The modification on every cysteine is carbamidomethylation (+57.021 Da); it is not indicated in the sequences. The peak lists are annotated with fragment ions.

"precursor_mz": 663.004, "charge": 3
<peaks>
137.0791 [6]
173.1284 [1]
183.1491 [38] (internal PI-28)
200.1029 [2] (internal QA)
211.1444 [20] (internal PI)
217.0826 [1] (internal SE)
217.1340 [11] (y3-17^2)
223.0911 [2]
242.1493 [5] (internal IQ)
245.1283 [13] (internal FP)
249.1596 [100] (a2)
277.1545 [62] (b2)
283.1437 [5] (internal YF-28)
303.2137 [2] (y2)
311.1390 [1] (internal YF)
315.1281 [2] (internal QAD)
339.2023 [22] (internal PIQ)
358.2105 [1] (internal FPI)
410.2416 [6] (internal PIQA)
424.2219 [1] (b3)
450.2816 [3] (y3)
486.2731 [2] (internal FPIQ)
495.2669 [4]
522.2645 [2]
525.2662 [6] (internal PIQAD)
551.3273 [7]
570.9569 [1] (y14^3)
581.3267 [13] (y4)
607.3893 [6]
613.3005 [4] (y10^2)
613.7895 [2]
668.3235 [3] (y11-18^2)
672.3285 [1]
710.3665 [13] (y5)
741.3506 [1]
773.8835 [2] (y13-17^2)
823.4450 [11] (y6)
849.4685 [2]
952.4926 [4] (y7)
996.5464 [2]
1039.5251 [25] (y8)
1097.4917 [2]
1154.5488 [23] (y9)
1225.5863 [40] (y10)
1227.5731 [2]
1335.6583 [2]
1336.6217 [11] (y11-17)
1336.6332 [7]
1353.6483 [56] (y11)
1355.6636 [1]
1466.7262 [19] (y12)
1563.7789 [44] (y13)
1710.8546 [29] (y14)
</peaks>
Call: IYFPIQADSELEMFRK
Probability: 99%
Formula: C92H139N21O26S; Theoretical neutral mass: 1985.9921 Da; Explained intensity: 92%; Bond coverage: 13 of 15; Protein match: Putative urease accessory protein UreE (ureE, A0A060HR96); Observed mass: 1985.990 Da; Stretches of unproven order: I1-Y2, R15-K16

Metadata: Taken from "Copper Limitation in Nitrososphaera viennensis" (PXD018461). Source organism: Nitrososphaera viennensis EN76. Sample details: strain: EN76; material: cells; treatment: copper limitation (TETA chelator); time: 13 days; extract: TRIzol protein extract. Enzymatic digestion was performed using trypsin. Instrument for these spectra: Q Exactive Plus. Processing: isotope clusters collapsed and converted to charge 1; other peaks left as measured.